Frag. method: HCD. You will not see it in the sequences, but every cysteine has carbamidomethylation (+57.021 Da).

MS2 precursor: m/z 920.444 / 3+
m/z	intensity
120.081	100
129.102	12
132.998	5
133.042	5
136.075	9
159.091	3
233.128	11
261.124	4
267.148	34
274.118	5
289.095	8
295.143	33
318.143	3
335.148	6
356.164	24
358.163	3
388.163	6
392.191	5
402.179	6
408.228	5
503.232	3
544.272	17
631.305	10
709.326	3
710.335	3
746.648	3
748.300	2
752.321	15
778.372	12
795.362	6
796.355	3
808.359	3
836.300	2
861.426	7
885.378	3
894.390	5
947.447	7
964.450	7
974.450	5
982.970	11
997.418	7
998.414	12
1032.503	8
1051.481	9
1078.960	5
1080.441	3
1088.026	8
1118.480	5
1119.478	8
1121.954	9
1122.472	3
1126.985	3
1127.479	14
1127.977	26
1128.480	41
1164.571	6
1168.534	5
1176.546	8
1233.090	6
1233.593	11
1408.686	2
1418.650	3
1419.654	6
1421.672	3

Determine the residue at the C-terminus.
It is lysine (K).

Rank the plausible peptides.
FFLCQVAGDAKDKDISWFSPNGEK
Match confidence: very high

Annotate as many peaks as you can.
immonium F at 120.08, a2 at 267.15, b2 at 295.14, y5 at 544.27, y1-H2O at 129.10, y7 at 778.37, y18^2+ at 982.97, y22^2+ 13C at 1233.59, y6 at 631.31, y9 at 1051.48, y19^2+ at 1032.50, y21^2+ at 1176.55, internal CQ at 289.10, y20-NH3^2+ at 1088.03, y17^2+ at 947.45, y8 at 964.45, y15^2+ at 861.43, internal CQV at 388.16, y22^2+ at 1233.09, y10 at 1164.57, internal LCQ at 402.18, b3 at 408.23, internal SW at 274.12, y18-NH3^2+ at 974.45, immonium C(cam) at 133.04, immonium W at 159.09

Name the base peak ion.
The m/z 120.081 peak is immonium F, meaning the immonium ion of phenylalanine.

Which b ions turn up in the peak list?
b2 and b3.

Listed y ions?
y5, y6, y7, y8, y9, y10, y15, y17, y18, y19, y21 and y22.